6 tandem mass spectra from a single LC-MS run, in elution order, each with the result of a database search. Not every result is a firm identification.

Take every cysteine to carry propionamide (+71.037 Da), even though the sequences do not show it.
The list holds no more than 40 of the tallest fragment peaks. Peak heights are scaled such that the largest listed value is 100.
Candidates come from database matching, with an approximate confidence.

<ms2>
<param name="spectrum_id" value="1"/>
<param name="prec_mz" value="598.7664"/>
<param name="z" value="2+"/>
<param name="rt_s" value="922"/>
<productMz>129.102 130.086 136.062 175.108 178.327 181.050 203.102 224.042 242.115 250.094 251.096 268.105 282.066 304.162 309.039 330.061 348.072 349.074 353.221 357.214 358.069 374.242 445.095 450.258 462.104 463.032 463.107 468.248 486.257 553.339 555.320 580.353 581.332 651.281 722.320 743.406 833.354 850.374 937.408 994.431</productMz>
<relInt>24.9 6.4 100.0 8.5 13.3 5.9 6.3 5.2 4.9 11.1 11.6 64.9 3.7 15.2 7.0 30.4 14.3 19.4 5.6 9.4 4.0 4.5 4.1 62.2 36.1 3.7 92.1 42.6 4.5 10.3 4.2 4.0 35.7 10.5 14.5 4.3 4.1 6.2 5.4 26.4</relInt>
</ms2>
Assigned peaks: 304.162 is y2 +ER; 651.281 is y5 +TMD; 722.320 is y6 +A; 850.374 is y7 +Q; 937.408 is y8 +S; 994.431 is y9 +G; 203.102 is b2 +TT; 833.354 is y7-NH3; 242.115 is b3-H2O; 175.108 is a2
Suggested sequence: TTGSQATMDER (confidence 0.90)
Modified residues: none
Theoretical neutral mass: 1195.5139 Da
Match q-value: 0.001

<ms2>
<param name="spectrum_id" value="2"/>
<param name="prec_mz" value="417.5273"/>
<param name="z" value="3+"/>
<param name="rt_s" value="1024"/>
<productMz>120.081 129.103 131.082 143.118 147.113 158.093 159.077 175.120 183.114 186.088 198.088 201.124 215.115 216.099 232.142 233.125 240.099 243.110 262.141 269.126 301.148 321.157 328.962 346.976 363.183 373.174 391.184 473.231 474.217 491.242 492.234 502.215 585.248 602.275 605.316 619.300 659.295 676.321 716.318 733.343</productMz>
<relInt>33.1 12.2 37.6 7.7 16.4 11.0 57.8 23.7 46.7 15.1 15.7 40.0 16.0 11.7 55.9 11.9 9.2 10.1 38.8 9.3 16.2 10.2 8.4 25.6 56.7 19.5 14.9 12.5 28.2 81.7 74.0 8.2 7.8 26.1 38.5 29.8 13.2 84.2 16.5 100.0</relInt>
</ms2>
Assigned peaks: -
Suggested sequence: none found

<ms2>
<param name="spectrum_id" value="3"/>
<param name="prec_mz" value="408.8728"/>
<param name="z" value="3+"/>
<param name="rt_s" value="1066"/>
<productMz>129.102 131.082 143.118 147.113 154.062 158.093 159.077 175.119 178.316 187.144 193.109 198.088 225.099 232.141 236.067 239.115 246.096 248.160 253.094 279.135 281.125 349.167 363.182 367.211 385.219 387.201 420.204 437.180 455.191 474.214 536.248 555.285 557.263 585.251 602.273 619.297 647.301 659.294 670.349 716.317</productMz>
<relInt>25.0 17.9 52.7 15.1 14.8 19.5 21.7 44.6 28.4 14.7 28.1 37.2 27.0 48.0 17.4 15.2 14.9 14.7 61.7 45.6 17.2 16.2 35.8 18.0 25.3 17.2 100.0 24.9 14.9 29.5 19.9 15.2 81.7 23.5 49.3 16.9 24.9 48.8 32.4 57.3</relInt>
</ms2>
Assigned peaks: 175.119 is y1 +R; 349.167 is y2 +C; 420.204 is y3 +A; 557.263 is y4 +H; 279.135 is y4^2; 670.349 is y5 +L; 253.094 is b2 +DH; 455.191 is b4 +TT; 158.093 is y1-NH3; 437.180 is b4-H2O; 536.248 is b5-H2O; 225.099 is a2
Suggested sequence: DHTTVLHACR at M+1 (confidence 0.99)
Modified residues: only the fixed ones
Theoretical neutral mass: 1222.5877 Da
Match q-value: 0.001

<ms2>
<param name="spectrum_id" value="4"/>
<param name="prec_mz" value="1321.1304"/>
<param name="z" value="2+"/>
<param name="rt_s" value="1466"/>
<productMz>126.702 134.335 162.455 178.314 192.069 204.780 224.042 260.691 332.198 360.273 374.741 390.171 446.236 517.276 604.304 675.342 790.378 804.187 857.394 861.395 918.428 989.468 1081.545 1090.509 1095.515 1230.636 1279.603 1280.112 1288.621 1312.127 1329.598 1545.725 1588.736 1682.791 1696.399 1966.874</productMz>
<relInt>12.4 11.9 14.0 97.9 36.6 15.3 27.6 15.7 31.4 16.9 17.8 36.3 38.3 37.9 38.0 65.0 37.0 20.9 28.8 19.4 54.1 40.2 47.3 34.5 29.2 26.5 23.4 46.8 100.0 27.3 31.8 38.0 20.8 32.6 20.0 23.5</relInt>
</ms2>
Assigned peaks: 332.198 is y3 +NAK; 446.236 is y4 +N; 517.276 is y5 +A; 604.304 is y6 +S; 675.342 is y7 +A; 790.378 is y8 +D; 861.395 is y9 +A; 918.428 is y10 +G; 989.468 is y11 +A; 1090.509 is y12 +T; 1545.725 is y16; 1682.791 is y17 +H; 390.171 is b3 +LM[Oxidation]E; 1095.515 is b9; 1329.598 is y14-NH3; 1288.621 is parent-CH4SO^2; 1312.127 is parent-NH3^2
Suggested sequence: LM[Oxidation]EIAQQQHAQQQTAGADASANNAK at M+1 (confidence 0.99)
Modified residues: oxidation on M2
Theoretical neutral mass: 2639.2358 Da
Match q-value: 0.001

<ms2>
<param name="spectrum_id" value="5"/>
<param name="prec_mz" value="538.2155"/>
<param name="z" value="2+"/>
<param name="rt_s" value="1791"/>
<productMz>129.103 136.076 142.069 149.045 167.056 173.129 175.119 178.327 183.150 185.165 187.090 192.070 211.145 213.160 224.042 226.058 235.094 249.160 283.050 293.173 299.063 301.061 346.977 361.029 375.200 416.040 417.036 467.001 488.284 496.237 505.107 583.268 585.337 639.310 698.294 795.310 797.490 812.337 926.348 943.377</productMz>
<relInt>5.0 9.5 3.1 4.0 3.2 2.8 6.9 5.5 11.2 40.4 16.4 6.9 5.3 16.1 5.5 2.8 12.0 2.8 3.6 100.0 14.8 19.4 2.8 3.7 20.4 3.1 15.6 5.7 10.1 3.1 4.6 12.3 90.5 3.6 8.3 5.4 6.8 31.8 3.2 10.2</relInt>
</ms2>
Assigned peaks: 175.119 is y1 +R; 496.237 is y3 +FC; 583.268 is y4 +S; 698.294 is y5 +D; 812.337 is y6 +N; 943.377 is y7 +M; 795.310 is y6-NH3; 926.348 is y7-NH3; 235.094 is a2
Suggested sequence: MMNDSFCR at M+1 (confidence 0.99)
Modified residues: only the fixed ones
Theoretical neutral mass: 1073.4093 Da
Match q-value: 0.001

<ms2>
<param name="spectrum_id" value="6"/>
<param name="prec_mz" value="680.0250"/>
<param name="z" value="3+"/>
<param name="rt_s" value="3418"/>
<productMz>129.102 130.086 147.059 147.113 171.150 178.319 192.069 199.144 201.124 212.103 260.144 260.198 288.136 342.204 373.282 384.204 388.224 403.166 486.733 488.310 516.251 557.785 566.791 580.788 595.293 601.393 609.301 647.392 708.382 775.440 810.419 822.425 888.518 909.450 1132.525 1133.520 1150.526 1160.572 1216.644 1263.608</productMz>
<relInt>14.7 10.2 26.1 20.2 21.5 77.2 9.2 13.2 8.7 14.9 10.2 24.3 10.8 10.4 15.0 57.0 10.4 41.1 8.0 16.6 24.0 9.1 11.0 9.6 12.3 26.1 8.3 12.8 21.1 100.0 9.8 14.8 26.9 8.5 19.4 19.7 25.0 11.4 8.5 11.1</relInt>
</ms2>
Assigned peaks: 147.113 is y1 +K; 260.198 is y2 +L; 373.282 is y3 +I; 488.310 is y4 +D; 601.393 is y5 +L; 775.440 is y6 +C; 388.224 is y6^2; 888.518 is y7 +I; 384.204 is b3 +VFH; 595.293 is b5 +PN; 708.382 is b6 +I; 822.425 is b7 +N; 909.450 is b8 +S; 1150.526 is b11 +N[Ammonia-loss]GS; 1263.608 is b12 +I; 129.102 is y1-H2O; 130.086 is y1-NH3; 1132.525 is b11-H2O; 201.124 is internal-SI; 212.103 is internal-PN; 260.144 is internal-IC-CO; 288.136 is internal-IC; 342.204 is internal-LDI; 403.166 is internal-CLD; 516.251 is internal-ICLD; 1133.520 is b11-H2O 13C
Suggested sequence: VFHPNINSN[Ammonia-loss]GSICLDILK (confidence 0.40)

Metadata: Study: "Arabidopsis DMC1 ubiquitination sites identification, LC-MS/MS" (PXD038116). Conditions of this sample: organism: Arabidopsis thaliana; material: recombinant DMC1 protein purified from Escherichia coli; treatment: in vitro ubiquitination assay. Enzyme used for proteolysis: trypsin. Instrument | Orbitrap Fusion Lumos.